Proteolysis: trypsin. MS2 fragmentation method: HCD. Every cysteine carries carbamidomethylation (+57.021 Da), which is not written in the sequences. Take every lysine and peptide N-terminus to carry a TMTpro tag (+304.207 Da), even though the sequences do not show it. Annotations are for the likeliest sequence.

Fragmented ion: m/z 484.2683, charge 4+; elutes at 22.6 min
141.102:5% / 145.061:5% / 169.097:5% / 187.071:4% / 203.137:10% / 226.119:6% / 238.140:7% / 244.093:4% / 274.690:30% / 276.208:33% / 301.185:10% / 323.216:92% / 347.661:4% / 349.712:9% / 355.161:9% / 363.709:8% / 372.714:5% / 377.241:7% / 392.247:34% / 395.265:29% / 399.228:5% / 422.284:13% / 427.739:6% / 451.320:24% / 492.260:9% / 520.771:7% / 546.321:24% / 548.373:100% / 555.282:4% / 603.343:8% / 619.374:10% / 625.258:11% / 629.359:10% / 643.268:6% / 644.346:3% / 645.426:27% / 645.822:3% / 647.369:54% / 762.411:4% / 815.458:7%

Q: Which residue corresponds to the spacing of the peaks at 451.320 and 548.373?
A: The step is 97.053; proline (P) has residue mass 97.053 and matches it.

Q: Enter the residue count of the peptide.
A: Length: 15 residues.

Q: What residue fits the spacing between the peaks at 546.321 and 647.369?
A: The spacing of 101.048 matches threonine (T), whose residue mass is 101.048.

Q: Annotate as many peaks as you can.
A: 451.320: y1+ +K, 548.373: y2+ +P, 274.690: y2++, 645.426: y3+ +P, 323.216: y3++, 644.346: y11++, 392.247: b1+ +S, 546.321: b3+ +PG, 647.369: b4+ +T, 815.458: b6+ +PA, 629.359: b4-H2O+, 619.374: a4+, 141.102: int. PA-CO, 145.061: int. GS, 169.097: int. PA, 187.071: int. GE, 226.119: int. PAG, 244.093: int. GEG, 355.161: int. PAGE

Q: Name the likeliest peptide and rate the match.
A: SPGTPAGEGSGSPPK, 0.99

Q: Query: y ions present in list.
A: y1, y2, y3 and y11.

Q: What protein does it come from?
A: Alpha-adducin (Add1, Q9QYC0), residues 355 to 369.